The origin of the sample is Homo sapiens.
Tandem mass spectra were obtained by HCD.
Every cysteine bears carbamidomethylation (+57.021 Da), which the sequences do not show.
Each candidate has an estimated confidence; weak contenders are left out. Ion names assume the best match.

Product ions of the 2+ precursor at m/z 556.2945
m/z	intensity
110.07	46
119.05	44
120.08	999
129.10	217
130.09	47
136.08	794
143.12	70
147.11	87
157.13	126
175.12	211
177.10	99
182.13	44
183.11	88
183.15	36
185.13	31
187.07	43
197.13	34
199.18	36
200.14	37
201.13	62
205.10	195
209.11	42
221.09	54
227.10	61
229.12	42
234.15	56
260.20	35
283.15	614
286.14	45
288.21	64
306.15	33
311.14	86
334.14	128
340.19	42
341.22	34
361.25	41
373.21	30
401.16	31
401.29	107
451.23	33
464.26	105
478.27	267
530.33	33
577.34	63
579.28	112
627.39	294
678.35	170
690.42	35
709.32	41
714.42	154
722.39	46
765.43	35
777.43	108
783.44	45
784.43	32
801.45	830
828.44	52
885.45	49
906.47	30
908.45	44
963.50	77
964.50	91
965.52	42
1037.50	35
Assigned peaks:
imm(F): 120.08
imm(Y): 136.08
y1+: 175.12
internal PE: 227.10
a2+: 283.15
y2+: 288.21
b2+: 311.14
internal PEI: 340.19
y3+: 401.29
y4+: 530.33
y5+: 627.39
y6+: 714.42
y7-H2O+: 783.44
y7-NH3+: 784.43
y7+: 801.45
Assignment: FYSSPEILR (confidence 0.99)
Share of listed intensity explained: 57%
Cleavages seen: 7 of 8
Protein: Tectonic-1 (TCTN1, Q2MV58)
Residues: 266-274
Measured neutral mass: 1110.574 Da
Order not shown by the fragments: F1-Y2